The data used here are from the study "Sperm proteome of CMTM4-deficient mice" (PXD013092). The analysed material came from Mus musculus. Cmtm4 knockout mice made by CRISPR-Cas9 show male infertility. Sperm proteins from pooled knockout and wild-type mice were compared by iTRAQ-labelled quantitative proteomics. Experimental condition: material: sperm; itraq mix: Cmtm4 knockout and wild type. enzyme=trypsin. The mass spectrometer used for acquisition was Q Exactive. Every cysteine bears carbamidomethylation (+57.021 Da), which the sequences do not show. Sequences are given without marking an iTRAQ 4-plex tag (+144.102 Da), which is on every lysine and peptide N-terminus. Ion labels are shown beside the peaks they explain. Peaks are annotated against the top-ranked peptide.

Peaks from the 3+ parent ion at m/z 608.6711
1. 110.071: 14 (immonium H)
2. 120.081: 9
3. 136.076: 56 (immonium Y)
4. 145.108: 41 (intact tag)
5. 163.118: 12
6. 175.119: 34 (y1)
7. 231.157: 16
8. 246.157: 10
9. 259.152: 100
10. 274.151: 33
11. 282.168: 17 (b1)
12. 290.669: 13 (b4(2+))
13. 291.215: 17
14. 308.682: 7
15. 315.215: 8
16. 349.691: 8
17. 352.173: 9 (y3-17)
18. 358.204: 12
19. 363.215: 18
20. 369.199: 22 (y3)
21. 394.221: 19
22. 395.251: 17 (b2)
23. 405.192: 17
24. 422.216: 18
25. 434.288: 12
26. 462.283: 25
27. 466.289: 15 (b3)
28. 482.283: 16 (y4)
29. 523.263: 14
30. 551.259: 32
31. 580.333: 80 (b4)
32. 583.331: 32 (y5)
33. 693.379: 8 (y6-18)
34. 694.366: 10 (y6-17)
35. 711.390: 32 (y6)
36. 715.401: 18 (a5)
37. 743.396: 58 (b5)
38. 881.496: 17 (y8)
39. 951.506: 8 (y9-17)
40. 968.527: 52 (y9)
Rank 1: HIANYISGIQTIGHR
Certainty: very high, 99%
PTMs: only the fixed ones | Calculated monoisotopic mass: 1822.9924 Da | Bonds covered: 12 of 14 | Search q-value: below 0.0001 | Taxon: Mus musculus | Order taken from the database: G8-I9, G13-H14